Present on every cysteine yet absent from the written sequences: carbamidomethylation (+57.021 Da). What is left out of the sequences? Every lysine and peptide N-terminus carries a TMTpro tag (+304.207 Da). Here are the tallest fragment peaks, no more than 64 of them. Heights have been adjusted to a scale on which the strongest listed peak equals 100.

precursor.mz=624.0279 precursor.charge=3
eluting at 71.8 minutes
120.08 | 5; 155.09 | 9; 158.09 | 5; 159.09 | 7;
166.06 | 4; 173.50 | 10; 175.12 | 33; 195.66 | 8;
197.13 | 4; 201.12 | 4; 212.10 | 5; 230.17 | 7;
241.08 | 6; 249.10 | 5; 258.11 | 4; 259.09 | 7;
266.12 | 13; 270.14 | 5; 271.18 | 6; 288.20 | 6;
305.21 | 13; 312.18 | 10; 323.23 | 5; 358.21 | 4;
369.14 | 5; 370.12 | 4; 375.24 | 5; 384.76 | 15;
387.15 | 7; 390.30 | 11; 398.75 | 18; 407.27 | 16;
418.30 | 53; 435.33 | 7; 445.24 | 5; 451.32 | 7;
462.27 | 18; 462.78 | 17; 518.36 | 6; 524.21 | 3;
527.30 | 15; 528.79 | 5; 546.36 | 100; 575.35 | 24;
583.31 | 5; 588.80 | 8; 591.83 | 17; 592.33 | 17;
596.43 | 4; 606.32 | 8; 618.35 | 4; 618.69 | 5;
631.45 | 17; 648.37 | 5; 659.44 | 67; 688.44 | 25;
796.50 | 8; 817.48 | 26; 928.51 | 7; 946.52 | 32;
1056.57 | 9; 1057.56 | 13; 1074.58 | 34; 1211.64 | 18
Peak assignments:
158.09	y(1)-NH3
175.12	y(1)
201.12	internal-LS
241.08	internal-EE-H2O
258.11	internal-QE
259.09	internal-EE
266.12	internal-HQ
271.18	y(2)-NH3
288.20	y(2)
305.21	cleaved tag
358.21	y(3)-NH3
369.14	internal-QEE-H2O
375.24	y(3)
387.15	internal-QEE
390.30	a(1)
398.75	b(4)++
418.30	b(1)
445.24	y(4)-NH3
462.27	y(4)
462.78	b(5)++
518.36	a(2)
524.21	internal-HQEE
527.30	b(6)++
528.79	y(9)-H2O++
546.36	b(2)
575.35	y(5)
583.31	b(7)-NH3++
591.83	b(7)++
592.33	b(7)++ 13C
606.32	y(10)++
618.35	prec-NH3+++
618.69	prec-NH3+++ 13C
631.45	a(3)
648.37	b(8)++
659.44	b(3)
688.44	y(6)
796.50	b(4)
817.48	y(7)
928.51	y(8)-H2O
946.52	y(8)
1056.57	y(9)-H2O
1057.56	y(9)-NH3
1074.58	y(9)
1211.64	y(10)
Peptide call: IQIHQEEILSSLR
Probability correct: 0.99
PTMs: only the fixed ones
Explained intensity: 83%
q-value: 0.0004
Observed mass: 1869.062 Da
Order taken from the database: none

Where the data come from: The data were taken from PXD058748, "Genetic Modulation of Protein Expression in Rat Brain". This one is from Rattus norvegicus. Conditions of this sample: material: whole brain. Protease used: trypsin. MS/MS on Orbitrap Fusion, fragmentation by HCD.